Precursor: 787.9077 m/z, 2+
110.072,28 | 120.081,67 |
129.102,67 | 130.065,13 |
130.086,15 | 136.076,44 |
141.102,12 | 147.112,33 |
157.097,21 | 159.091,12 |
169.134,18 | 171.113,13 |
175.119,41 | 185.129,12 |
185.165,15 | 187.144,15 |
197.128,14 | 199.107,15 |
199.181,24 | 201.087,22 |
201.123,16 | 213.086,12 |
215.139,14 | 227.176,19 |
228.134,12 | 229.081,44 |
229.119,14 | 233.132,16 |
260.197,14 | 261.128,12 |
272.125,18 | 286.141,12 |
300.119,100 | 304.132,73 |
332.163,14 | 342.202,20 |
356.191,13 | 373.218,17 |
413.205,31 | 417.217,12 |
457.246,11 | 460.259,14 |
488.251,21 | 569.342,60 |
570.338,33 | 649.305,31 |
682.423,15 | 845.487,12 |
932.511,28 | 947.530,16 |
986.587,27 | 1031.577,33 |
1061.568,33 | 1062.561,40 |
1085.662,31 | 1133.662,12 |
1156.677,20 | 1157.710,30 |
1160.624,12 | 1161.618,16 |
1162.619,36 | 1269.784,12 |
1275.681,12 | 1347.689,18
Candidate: [+42.0106]-DAALMVTNDGATILK 0.80
Measured neutral mass: 1573.801 Da
Ions assigned:
110.072,28 = none | 120.081,67 = none |
129.102,67 = y1-H2O | 130.065,13 = none |
130.086,15 = y1-NH3 | 136.076,44 = none |
141.102,12 = none | 147.112,33 = y1 |
157.097,21 = none | 159.091,12 = none |
169.134,18 = none | 171.113,13 = none |
175.119,41 = none | 185.129,12 = none |
185.165,15 = none | 187.144,15 = none |
197.128,14 = none | 199.107,15 = none |
199.181,24 = none | 201.087,22 = a2 |
201.123,16 = none | 213.086,12 = none |
215.139,14 = none | 227.176,19 = none |
228.134,12 = none | 229.081,44 = b2 |
229.119,14 = none | 233.132,16 = none |
260.197,14 = y2 | 261.128,12 = none |
272.125,18 = a3 | 286.141,12 = none |
300.119,100 = b3 | 304.132,73 = none |
332.163,14 = internal-MVT | 342.202,20 = none |
356.191,13 = none | 373.218,17 = none |
413.205,31 = b4 | 417.217,12 = none |
457.246,11 = none | 460.259,14 = none |
488.251,21 = none | 569.342,60 = none |
570.338,33 = none | 649.305,31 = none |
682.423,15 = none | 845.487,12 = none |
932.511,28 = y9 | 947.530,16 = none |
986.587,27 = none | 1031.577,33 = y10 |
1061.568,33 = none | 1062.561,40 = none |
1085.662,31 = none | 1133.662,12 = none |
1156.677,20 = none | 1157.710,30 = none |
1160.624,12 = none | 1161.618,16 = none |
1162.619,36 = y11 | 1269.784,12 = none |
1275.681,12 = y12 | 1347.689,18 = none

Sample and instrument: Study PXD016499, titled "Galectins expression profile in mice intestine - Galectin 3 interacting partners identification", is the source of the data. Source species: Mus musculus. Experimental condition: strain: C57BL/6; material: jejunum enterocytes. Cleaved with trypsin. The fragmentation method was HCD.